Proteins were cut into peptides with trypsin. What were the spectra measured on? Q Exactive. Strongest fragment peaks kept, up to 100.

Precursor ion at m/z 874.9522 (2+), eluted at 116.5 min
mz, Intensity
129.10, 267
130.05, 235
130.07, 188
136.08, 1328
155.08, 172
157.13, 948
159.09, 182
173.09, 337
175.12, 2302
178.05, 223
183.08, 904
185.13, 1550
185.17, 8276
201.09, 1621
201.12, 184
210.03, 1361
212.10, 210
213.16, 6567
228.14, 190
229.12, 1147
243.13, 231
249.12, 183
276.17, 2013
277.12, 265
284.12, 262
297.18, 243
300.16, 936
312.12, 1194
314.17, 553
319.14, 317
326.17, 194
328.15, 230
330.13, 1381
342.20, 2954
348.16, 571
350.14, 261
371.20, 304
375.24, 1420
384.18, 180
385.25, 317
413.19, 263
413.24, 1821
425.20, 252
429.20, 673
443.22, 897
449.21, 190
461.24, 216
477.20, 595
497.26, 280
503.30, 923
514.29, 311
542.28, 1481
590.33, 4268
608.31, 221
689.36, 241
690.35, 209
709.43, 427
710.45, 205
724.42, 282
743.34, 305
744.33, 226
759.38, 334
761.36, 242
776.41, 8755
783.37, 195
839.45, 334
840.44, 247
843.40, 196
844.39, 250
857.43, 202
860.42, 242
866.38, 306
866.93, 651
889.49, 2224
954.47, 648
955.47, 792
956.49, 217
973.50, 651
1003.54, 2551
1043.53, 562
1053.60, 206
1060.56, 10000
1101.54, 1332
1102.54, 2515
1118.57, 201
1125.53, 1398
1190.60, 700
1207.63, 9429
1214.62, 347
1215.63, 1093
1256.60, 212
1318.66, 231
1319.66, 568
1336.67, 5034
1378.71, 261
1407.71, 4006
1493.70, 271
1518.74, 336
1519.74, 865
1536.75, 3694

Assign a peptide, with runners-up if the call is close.
1. LVEAEFGNIWSQVTR	confident, 99%

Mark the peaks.
immonium W at 159.09, internal EA-CO at 173.09, y1+ at 175.12, internal EA-H2O at 183.08, a2+ at 185.17, internal EA at 201.09, internal VT at 201.12, b2+ at 213.16, internal NI at 228.14, internal VE at 229.12, internal EF-CO at 249.12, y2+ at 276.17, internal EF at 277.12, internal VEA at 300.16, internal EAE-H2O at 312.12, internal FGN at 319.14, internal EAE at 330.13, b3+ at 342.20, internal AEF at 348.16, y3+ at 375.24, a4+ at 385.25, b4+ at 413.24, internal EAEF at 477.20, y4+ at 503.30, a5+ at 514.29, b5+ at 542.28, y5+ at 590.33, b6+ at 689.36, y6-NH3+ at 759.38, y6+ at 776.41, b8-NH3+ at 843.40, b8+ at 860.42, y7+ at 889.49, b9+ at 973.50, y8+ at 1003.54, y9-NH3+ at 1043.53, y9+ at 1060.56, y10-NH3+ at 1190.60, y10+ at 1207.63, y11-H2O+ at 1318.66, y11+ at 1336.67, y12+ at 1407.71, y13-H2O+ at 1518.74, y13+ at 1536.75

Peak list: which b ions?
b2, b3, b4, b5, b6, b8 and b9.

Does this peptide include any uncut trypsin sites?
It has none.

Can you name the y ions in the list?
y1, y2, y3, y4, y5, y6, y7, y8, y9, y10, y11, y12 and y13.

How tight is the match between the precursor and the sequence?
Referenced to the computed m/z of 874.9519, the error is +0.3 ppm.